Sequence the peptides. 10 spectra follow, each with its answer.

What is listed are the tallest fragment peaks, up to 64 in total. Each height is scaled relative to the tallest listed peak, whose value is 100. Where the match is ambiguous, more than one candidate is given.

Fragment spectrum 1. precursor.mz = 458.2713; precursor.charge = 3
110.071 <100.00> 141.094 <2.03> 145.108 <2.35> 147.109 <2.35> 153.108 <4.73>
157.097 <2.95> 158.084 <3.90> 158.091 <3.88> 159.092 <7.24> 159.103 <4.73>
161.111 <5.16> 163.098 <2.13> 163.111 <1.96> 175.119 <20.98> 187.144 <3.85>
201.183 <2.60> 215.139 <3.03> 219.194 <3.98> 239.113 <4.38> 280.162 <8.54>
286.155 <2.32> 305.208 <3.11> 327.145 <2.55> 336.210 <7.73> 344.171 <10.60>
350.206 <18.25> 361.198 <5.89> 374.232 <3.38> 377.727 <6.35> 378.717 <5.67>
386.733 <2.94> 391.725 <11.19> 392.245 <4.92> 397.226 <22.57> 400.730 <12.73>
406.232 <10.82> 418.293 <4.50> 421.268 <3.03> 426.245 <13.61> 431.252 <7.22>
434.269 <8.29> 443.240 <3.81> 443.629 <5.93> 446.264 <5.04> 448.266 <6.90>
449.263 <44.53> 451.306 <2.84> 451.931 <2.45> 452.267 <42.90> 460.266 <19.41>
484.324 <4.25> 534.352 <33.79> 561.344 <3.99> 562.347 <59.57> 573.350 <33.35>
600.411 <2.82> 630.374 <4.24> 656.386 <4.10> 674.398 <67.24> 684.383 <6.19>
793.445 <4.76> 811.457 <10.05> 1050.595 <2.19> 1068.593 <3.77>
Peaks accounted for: 175.12 is y1; 361.20 is y2; 460.27 is y3; 573.35 is y4; 674.40 is y5; 811.46 is y6; 406.23 is y6 2+; 392.25 is b1; 449.26 is b2; 562.35 is b3; 350.21 is b4 2+; 400.73 is b5 2+; 158.09 is y1-NH3; 344.17 is y2-NH3; 443.24 is y3-NH3; 656.39 is y5-H2O; 793.45 is y6-H2O; 397.23 is y6-H2O 2+; 431.25 is b2-H2O; 391.73 is b5-H2O 2+; 448.27 is b6-H2O 2+; 421.27 is a2; 534.35 is a3; 452.27 is p-H2O 3+; 187.14 is int. TI-CO; 215.14 is int. TI; 239.11 is int. HT; 286.16 is int. VW; 110.07 is immonium H; 159.09 is immonium W
Putative peptide: [iTRAQ8plex]-SGLHTIVWR (prob. 99%)
PTMs: an iTRAQ 8-plex tag on the N-terminus
Precursor error: -0.7 ppm
Explained intensity: 80%
Bonds covered: 8 of 8
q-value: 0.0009

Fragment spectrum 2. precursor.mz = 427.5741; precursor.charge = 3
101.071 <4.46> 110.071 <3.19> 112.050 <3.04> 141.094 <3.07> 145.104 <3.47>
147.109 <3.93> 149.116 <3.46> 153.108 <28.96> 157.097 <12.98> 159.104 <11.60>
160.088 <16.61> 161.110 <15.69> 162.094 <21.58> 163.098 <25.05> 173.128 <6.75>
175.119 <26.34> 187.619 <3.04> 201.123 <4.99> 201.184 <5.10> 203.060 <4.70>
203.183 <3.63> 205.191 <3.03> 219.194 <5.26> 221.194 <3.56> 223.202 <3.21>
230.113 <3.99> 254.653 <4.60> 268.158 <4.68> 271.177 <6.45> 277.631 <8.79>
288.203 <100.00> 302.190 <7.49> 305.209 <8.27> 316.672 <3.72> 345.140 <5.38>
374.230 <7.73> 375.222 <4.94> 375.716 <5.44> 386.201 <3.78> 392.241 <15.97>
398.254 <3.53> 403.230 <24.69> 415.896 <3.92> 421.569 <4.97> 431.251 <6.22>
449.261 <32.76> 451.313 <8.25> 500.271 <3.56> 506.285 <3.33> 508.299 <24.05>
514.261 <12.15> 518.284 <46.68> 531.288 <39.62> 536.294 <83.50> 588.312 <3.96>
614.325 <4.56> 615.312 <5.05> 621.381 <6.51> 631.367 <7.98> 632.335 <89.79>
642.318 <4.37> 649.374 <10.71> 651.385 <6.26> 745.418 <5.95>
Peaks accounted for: 175.12 is y1; 288.20 is y2; 403.23 is y3; 531.29 is y4; 632.34 is y5; 316.67 is y5 2+; 745.42 is y6; 392.24 is b1; 449.26 is b2; 536.29 is b3; 649.37 is b4; 271.18 is y2-NH3; 386.20 is y3-NH3; 514.26 is y4-NH3; 614.33 is y5-H2O; 615.31 is y5-NH3; 431.25 is b2-H2O; 518.28 is b3-H2O; 631.37 is b4-H2O; 508.30 is a3; 421.57 is p-H2O 3+; 173.13 is int. SI-CO; 201.12 is int. SI; 230.11 is int. TQ; 345.14 is int. TQD; 101.07 is immonium Q
Putative peptide: [iTRAQ8plex]-SGSITQDIR (prob. 99%)
PTMs: an iTRAQ 8-plex tag on the N-terminus
Precursor error: -2.7 ppm
Explained intensity: 67%
Bonds covered: 8 of 8
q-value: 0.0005

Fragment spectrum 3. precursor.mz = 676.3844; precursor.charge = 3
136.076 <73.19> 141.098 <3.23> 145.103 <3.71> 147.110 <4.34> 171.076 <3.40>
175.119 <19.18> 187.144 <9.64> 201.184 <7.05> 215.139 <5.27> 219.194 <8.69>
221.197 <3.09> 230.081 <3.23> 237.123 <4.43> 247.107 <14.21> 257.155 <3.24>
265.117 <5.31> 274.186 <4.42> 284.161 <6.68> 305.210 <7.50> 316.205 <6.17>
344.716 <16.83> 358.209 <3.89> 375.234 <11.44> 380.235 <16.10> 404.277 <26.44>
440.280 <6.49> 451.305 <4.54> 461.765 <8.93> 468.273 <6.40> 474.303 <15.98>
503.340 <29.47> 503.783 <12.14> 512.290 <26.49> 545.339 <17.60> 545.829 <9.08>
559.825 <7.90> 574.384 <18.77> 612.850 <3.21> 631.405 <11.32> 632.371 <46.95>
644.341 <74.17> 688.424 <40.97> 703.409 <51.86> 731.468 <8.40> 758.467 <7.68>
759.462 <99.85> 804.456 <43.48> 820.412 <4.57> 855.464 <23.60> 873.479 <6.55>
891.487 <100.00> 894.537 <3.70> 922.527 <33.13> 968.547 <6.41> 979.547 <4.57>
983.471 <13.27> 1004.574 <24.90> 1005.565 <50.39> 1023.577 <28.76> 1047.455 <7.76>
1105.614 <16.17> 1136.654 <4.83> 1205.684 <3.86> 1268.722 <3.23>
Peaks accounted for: 175.12 is y1; 274.19 is y2; 375.23 is y3; 474.30 is y4; 545.34 is y5; 632.37 is y6; 703.41 is y7; 804.46 is y8; 891.49 is y9; 1004.57 is y10; 1105.61 is y11; 404.28 is b1; 574.38 is b3; 631.41 is b4; 688.42 is b5; 759.46 is b6; 922.53 is b7; 1023.58 is b8; 1136.65 is b9; 358.21 is y3-NH3; 873.48 is y9-H2O; 1005.57 is b8-H2O; 1205.68 is b10-H2O; 731.47 is a6; 894.54 is a7; 187.14 is int. TL-CO; 215.14 is int. TL; 237.12 is int. YT-CO; 247.11 is int. YT-H2O; 265.12 is int. YT; 136.08 is immonium Y; 305.21 is cleaved tag
Putative peptide: [iTRAQ8plex]-VVAGGAYTLSTASAVTVR (prob. 99%)
PTMs: an iTRAQ 8-plex tag on the N-terminus
Precursor error: -2.6 ppm
Explained intensity: 70%
Bonds covered: 16 of 17
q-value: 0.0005

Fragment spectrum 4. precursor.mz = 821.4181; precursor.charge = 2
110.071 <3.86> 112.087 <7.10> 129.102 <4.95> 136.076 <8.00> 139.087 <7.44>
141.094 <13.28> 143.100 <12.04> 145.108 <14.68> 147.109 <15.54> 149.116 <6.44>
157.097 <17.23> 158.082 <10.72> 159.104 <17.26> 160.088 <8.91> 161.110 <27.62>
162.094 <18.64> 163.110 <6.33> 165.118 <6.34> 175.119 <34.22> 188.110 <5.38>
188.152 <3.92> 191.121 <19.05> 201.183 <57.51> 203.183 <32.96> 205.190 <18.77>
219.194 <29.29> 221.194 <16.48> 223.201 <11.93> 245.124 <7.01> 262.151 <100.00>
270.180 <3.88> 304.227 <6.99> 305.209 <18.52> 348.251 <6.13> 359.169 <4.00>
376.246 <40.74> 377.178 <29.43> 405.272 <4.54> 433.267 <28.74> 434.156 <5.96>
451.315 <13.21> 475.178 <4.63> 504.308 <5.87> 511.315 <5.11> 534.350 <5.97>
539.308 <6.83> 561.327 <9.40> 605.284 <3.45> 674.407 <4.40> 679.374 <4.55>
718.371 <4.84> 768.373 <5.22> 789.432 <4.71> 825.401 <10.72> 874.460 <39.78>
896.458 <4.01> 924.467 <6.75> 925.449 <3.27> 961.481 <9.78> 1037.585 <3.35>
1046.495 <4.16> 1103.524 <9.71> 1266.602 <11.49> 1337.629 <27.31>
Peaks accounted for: 175.12 is y1; 262.15 is y2; 377.18 is y3; 605.28 is y5; 718.37 is y6; 874.46 is y8; 1046.50 is y10; 1103.52 is y11; 1266.60 is y12; 376.25 is b1; 539.31 is b2; 768.37 is b5; 825.40 is b6; 924.47 is b7; 245.12 is y2-NH3; 359.17 is y3-H2O; 475.18 is y4-NH3; 348.25 is a1; 511.32 is a2; 270.18 is int. GVL; 112.09 is immonium R-NH3; 136.08 is immonium Y; 305.21 is cleaved tag
Putative peptide: [iTRAQ8plex]-AYGGDGVLLDDSR (prob. 99%)
PTMs: an iTRAQ 8-plex tag on the N-terminus
Precursor error: -5.9 ppm
Explained intensity: 41%
Bonds covered: 10 of 12
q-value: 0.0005

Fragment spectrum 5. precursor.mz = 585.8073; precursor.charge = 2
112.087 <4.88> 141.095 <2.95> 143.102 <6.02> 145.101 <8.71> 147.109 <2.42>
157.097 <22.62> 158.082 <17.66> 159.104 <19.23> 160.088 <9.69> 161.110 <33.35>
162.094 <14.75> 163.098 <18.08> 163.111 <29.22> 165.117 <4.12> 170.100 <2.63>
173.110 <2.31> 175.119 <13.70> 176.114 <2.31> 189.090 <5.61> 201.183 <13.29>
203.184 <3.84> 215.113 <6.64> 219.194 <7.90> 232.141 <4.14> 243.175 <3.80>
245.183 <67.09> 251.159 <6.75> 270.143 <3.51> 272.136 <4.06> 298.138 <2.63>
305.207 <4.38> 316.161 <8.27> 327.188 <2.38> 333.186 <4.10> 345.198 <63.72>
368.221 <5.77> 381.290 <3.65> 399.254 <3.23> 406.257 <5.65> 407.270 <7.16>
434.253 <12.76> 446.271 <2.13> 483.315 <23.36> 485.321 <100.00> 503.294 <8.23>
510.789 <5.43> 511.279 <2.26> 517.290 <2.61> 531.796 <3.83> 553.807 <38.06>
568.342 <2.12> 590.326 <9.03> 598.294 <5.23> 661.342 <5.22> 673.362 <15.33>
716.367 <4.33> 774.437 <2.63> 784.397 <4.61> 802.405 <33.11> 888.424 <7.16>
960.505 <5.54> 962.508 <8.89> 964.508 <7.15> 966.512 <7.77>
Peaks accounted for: 175.12 is y1; 232.14 is y2; 333.19 is y3; 446.27 is y4; 503.29 is y5; 590.33 is y6; 434.25 is b1; 215.11 is y2-NH3; 316.16 is y3-NH3; 673.36 is y7-CH4SO; 517.29 is b2-CH4SO; 661.34 is b4-CH4SO; 406.26 is a1; 553.81 is p-CH4SO 2+; 112.09 is immonium R-NH3
Putative peptide: [iTRAQ8plex]-EM[Oxidation]SGLTGR (prob. 90%)
PTMs: an iTRAQ 8-plex tag on the N-terminus and oxidation on M2
Precursor error: -1.4 ppm
Explained intensity: 18%
Bonds covered: 7 of 7
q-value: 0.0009

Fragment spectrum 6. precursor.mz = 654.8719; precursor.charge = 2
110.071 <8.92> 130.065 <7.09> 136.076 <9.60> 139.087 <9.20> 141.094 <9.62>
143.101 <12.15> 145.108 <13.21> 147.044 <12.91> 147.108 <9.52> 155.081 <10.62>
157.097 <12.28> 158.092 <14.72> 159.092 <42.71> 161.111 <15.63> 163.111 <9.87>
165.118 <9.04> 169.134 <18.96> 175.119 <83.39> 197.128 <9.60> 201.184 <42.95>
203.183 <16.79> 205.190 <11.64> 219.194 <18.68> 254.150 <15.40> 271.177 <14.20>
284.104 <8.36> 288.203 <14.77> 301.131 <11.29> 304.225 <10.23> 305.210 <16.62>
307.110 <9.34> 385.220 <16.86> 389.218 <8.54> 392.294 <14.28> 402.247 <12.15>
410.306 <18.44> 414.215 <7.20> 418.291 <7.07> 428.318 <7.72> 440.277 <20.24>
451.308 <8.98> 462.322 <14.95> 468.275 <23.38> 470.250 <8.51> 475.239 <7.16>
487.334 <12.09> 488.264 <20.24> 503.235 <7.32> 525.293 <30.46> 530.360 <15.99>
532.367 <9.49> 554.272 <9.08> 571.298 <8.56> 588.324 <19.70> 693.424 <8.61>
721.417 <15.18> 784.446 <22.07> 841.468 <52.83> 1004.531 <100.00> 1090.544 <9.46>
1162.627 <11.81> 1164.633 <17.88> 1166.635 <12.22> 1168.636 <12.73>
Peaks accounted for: 175.12 is y1; 288.20 is y2; 402.25 is y3; 588.32 is y4; 784.45 is y6; 841.47 is y7; 468.28 is b1; 525.29 is b2; 721.42 is b4; 158.09 is y1-NH3; 271.18 is y2-NH3; 385.22 is y3-NH3; 571.30 is y4-NH3; 440.28 is a1; 693.42 is a4; 155.08 is int. GP; 169.13 is int. PV-CO; 197.13 is int. PV; 254.15 is int. GPV; 301.13 is int. WN; 414.22 is int. WNL; 136.08 is immonium Y; 159.09 is immonium W; 305.21 is cleaved tag
Putative peptide: [iTRAQ8plex]-YGPVWNLR (prob. 99%)
PTMs: an iTRAQ 8-plex tag on the N-terminus
Precursor error: -0.0 ppm
Explained intensity: 46%
Bonds covered: 6 of 7
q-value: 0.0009

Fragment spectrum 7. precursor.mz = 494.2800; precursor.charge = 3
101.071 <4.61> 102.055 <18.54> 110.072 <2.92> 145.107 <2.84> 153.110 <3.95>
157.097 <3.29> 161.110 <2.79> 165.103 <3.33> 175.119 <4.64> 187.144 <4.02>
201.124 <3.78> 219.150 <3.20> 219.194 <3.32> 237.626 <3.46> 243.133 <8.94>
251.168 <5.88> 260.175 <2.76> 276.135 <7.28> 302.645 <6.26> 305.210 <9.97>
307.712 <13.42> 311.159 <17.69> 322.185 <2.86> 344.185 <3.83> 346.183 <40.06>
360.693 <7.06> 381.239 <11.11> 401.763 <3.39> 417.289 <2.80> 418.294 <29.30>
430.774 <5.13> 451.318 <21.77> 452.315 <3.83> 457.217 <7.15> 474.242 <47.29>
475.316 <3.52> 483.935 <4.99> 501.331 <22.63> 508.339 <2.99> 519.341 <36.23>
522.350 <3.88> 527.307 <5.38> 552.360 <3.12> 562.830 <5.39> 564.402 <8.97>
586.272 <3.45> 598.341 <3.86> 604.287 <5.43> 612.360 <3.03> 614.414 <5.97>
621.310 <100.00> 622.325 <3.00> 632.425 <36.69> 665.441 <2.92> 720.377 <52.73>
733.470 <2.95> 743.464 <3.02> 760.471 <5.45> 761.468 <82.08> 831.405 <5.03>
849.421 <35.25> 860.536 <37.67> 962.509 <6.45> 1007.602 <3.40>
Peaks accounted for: 175.12 is y1; 346.18 is y3; 474.24 is y4; 237.63 is y4 2+; 621.31 is y5; 311.16 is y5 2+; 720.38 is y6; 360.69 is y6 2+; 849.42 is y7; 962.51 is y8; 418.29 is b1; 519.34 is b2; 632.43 is b3; 761.47 is b4; 860.54 is b5; 1007.60 is b6; 457.22 is y4-NH3; 604.29 is y5-NH3; 302.65 is y5-NH3 2+; 831.41 is y7-H2O; 501.33 is b2-H2O; 614.41 is b3-H2O; 743.46 is b4-H2O; 243.13 is int. LE; 276.14 is int. FQ; 101.07 is immonium Q; 102.06 is immonium E; 305.21 is cleaved tag
Putative peptide: [iTRAQ8plex]-LTLEVFQGNR (prob. 90%)
PTMs: an iTRAQ 8-plex tag on the N-terminus
Precursor error: -11.5 ppm
Explained intensity: 79%
Bonds covered: 8 of 9
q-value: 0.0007

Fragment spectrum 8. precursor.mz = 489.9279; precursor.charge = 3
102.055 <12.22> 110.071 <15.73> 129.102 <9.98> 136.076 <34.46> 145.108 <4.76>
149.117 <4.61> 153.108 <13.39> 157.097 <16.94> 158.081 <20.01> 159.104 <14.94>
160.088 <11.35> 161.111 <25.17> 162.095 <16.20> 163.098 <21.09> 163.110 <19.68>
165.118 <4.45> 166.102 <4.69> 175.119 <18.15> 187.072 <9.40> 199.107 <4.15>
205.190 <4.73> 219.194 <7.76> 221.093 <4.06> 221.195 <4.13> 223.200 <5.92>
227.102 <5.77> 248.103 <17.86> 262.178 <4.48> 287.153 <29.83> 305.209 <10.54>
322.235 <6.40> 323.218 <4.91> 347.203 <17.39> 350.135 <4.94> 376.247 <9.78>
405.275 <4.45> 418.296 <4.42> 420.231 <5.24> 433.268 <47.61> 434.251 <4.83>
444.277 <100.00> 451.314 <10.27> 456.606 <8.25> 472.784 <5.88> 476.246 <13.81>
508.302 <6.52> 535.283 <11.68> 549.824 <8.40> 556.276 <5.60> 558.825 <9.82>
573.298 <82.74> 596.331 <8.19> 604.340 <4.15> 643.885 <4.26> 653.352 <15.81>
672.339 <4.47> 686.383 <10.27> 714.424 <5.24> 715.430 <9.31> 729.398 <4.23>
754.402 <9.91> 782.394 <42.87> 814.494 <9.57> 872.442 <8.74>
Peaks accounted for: 175.12 is y1; 347.20 is y3; 476.25 is y4; 573.30 is y5; 287.15 is y5 2+; 686.38 is y6; 872.44 is y8; 433.27 is b1; 596.33 is b2; 653.35 is b3; 782.39 is b4; 556.28 is y5-NH3; 405.28 is a1; 754.40 is a4; 350.14 is int. YGE; 102.06 is immonium E; 136.08 is immonium Y
Putative peptide: [iTRAQ8plex]-QYGELPETAR (prob. 99%)
PTMs: an iTRAQ 8-plex tag on the N-terminus
Precursor error: -3.6 ppm
Explained intensity: 41%
Bonds covered: 8 of 9
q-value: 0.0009

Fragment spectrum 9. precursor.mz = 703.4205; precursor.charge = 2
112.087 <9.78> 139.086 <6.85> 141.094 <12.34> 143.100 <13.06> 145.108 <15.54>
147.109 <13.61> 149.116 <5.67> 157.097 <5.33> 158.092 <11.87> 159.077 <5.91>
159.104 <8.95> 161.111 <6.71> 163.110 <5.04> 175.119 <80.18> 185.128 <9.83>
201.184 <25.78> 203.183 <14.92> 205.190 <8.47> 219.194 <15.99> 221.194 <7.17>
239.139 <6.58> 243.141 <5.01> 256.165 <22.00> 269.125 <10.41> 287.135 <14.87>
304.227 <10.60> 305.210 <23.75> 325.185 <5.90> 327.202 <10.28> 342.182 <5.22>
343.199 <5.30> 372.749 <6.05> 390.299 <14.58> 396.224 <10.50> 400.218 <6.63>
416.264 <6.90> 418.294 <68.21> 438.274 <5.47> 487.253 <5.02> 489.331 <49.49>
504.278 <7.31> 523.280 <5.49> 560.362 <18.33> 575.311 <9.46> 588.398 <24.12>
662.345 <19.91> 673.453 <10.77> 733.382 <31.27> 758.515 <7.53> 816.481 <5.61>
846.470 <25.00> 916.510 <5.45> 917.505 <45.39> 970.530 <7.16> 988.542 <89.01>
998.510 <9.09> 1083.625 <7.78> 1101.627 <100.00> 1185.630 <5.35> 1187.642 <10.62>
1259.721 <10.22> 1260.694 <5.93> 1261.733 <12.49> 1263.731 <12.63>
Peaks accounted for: 175.12 is y1; 504.28 is y4; 575.31 is y5; 662.35 is y6; 733.38 is y7; 846.47 is y8; 917.51 is y9; 988.54 is y10; 418.29 is b1; 489.33 is b2; 560.36 is b3; 673.45 is b4; 158.09 is y1-NH3; 287.14 is y2-NH3; 400.22 is y3-NH3; 487.25 is y4-NH3; 970.53 is y10-H2O; 390.30 is a1; 159.08 is int. AS; 185.13 is int. AL; 256.17 is int. AAL; 327.20 is int. AALA; 343.20 is int. ALAS; 112.09 is immonium R-NH3; 305.21 is cleaved tag
Putative peptide: [iTRAQ8plex]-IAALASASLER (prob. 99%)
PTMs: an iTRAQ 8-plex tag on the N-terminus
Precursor error: +1.5 ppm
Explained intensity: 57%
Bonds covered: 8 of 10
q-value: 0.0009

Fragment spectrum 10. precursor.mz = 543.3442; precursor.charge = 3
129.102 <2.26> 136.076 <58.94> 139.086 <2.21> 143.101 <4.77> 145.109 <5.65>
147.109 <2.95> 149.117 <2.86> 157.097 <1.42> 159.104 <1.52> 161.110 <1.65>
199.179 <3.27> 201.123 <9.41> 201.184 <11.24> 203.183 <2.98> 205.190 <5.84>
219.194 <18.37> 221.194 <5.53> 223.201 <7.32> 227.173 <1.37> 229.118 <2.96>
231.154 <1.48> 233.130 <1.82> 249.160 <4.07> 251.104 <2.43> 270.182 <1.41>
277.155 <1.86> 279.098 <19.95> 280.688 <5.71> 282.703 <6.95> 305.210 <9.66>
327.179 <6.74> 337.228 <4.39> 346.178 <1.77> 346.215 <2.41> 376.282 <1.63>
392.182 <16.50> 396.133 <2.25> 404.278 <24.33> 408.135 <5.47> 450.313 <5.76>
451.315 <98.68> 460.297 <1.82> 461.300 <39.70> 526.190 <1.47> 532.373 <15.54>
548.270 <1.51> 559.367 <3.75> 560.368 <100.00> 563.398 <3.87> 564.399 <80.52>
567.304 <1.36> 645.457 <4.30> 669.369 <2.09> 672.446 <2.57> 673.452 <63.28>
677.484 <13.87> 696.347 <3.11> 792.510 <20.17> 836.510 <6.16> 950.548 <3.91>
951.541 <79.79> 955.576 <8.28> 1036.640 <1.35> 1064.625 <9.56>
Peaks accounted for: 451.32 is y1; 564.40 is y2; 282.70 is y2 2+; 677.48 is y3; 792.51 is y4; 955.58 is y5; 404.28 is b1; 461.30 is b2; 560.37 is b3; 673.45 is b4; 836.51 is b5; 951.54 is b6; 1064.63 is b7; 376.28 is a1; 532.37 is a3; 645.46 is a4; 129.10 is int. GV-CO; 157.10 is int. GV; 199.18 is int. IL-CO; 201.12 is int. DI-CO; 227.17 is int. IL; 229.12 is int. DI; 249.16 is int. IY-CO; 270.18 is int. GVI; 277.16 is int. IY; 279.10 is int. YD; 392.18 is int. IYD; 136.08 is immonium Y; 305.21 is cleaved tag
Putative peptide: [iTRAQ8plex]-VGVIYDILK[iTRAQ8plex] (prob. 99%)
PTMs: an iTRAQ 8-plex tag on the N-terminus and an iTRAQ 8-plex tag on K9
Precursor error: -3.8 ppm
Explained intensity: 83%
Bonds covered: 8 of 8
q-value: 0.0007

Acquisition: organism=Phaeodactylum tricornutum. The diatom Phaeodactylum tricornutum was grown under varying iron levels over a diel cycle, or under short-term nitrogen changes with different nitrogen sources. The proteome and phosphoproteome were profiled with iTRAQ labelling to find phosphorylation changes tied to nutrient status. Digested with trypsin. Note that the instrument was LTQ Orbitrap Velos.